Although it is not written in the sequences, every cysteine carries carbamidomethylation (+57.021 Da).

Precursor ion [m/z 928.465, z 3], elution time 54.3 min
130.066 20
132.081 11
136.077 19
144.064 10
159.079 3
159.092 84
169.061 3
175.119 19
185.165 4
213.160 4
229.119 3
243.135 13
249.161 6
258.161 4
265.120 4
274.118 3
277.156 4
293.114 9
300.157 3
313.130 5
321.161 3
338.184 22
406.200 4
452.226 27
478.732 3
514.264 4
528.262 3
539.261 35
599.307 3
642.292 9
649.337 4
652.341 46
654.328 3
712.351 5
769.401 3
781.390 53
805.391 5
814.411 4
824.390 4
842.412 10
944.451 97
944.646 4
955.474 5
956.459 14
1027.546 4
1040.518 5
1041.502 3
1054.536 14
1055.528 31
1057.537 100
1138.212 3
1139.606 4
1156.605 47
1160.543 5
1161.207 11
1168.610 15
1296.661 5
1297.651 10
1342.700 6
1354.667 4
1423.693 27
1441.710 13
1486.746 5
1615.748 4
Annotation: 1057.537 is y8 | 944.451 is y7 | 159.092 is immonium W | 781.390 is y6 | 1156.605 is y9 | 652.341 is y5 | 539.261 is y4 | 1055.528 is b9 | 452.226 is y3 | 1423.693 is b13-H2O | 338.184 is y2 | 136.077 is immonium Y | 175.119 is y1 | 1168.610 is b10 | 956.459 is b8 | 243.135 is EI internal | 1441.710 is b13 | 842.412 is b7 | 1297.651 is b11 | 642.292 is b5 | 293.114 is YE internal | 249.161 is LY-CO internal | 1342.700 is y10 | 313.130 is b5-NH3^2 | 805.391 is b14-H2O^2 | 712.351 is b13-H2O^2 | 1486.746 is y12 | 1040.518 is y8-NH3 | 406.200 is LYE internal | 649.337 is b11^2 | 1354.667 is b12 | 265.120 is YE-CO internal | 277.156 is LY internal | 814.411 is b14^2 | 213.160 is VL internal | 824.390 is b7-H2O | 185.165 is VL-CO internal | 528.262 is b9^2 | 274.118 is SW internal | 478.732 is b8^2 | 300.157 is LEG internal | 321.161 is y2-NH3
Matches:
1. FN(deam)EIHSLNVLEGSWVLYELSNYR	95%
Chemical formula: C128H187N31O39; Theoretical neutral mass: 2782.3602 Da; Backbone bonds with an ion: 17 of 22; Protein: Gamma-crystallin D (CRYGD, P07320); Organism: Homo sapiens; Measured neutral mass: 2782.373 Da

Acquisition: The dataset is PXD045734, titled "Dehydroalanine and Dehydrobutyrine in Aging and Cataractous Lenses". The sample derives from Homo sapiens. Recorded for this sample: material: lens fiber cells; extract: urea-insoluble fraction. Protease used: trypsin. Spectra were acquired by HCD fragmentation; the instrument was Q Exactive.